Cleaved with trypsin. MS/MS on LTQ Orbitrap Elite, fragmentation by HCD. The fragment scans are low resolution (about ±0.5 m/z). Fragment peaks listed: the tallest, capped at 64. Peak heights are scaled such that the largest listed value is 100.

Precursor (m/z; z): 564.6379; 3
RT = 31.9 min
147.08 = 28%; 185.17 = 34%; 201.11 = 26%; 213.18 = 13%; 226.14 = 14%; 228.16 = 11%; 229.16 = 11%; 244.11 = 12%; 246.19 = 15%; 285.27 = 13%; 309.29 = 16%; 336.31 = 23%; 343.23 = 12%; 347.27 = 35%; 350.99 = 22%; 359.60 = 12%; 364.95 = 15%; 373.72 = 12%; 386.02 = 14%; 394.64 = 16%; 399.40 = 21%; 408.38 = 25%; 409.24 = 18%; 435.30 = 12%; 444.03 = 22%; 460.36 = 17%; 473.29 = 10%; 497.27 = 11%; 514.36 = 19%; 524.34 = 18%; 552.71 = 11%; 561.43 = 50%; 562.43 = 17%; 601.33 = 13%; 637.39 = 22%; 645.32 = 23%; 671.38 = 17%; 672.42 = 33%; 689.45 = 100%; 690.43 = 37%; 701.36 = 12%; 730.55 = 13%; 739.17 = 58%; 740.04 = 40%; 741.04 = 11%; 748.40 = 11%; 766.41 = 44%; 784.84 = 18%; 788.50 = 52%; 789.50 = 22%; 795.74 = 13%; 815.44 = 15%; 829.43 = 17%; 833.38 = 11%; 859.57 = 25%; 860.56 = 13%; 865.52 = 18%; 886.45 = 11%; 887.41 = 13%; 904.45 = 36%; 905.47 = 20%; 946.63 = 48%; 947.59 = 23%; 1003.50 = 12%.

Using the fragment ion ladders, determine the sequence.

Taking the precursor at m/z 564.6379 with its charge of 3+, we get a neutral mass of 1690.892 Da.

With water plus a proton (19.018) as the starting point, the y ladder from the C-terminus reads:
y1 147.08: +128.06 = K/Q
y2 246.19: +99.11 = V
y3 347.27: +101.08 = T
y4 460.36: +113.09 = L/I
y5 561.43: +101.07 = T
y6 689.45: +128.02 = K/Q
y7 788.50: +99.05 = V
y8 859.57: +71.07 = A
y9 946.63: +87.06 = S
From the last y ion to the whole peptide (MH+): 745.27 = unidentified residues

The b series goes from the N-terminus, and its starting value is a proton (1.007):
b2 244.11: +243.10 = a gap (could be D + K/Q, or E + N, or G + W, or R + S, in either order)
b3 343.23: +99.12 = V
b5 514.36: +171.13 = a gap (could be G + N, in either order)
b6 645.32: +130.96 = M
b8 833.38: +188.06 = a gap (could be G + M, or S + T, in either order)
b9 904.45: +71.07 = A
b10 1003.50: +99.05 = V

Across the two ladders, b 645.32 to the complement of y 946.63: 100.96 = T

The steps fix (243.10 Da)V(171.13 Da)MTSAV(K/Q)TLTV(K/Q), where a mass stands for residues that they leave open. Each L may be isoleucine.

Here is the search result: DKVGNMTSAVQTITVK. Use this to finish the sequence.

243.10: DK, 243.122 by calculation
171.13: GN, 171.064 by calculation
Its calculated mass is 1690.892 Da, and the precursor gives 1690.892.

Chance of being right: 0.99
Ion assignments:
- 147.08: y1
- 246.19: y2
- 347.27: y3
- 460.36: y4
- 561.43: y5
- 689.45: y6
- 788.50: y7
- 859.57: y8
- 946.63: y9
- 524.34: y10²⁺
- 244.11: b2
- 343.23: b3
- 514.36: b5
- 645.32: b6
- 373.72: b7²⁺
- 833.38: b8
- 904.45: b9
- 1003.50: b10
- 228.16: y2-H2O
- 672.42: y6-NH3
- 226.14: b2-H2O
- 497.27: b5-NH3
- 815.44: b8-H2O
- 408.38: b8-H2O²⁺
- 886.45: b9-H2O
- 562.43: y5 iso1
- 690.43: y6 iso1
- 789.50: y7 iso1
- 860.56: y8 iso1
- 905.47: b9 iso1
- 947.59: y9 iso1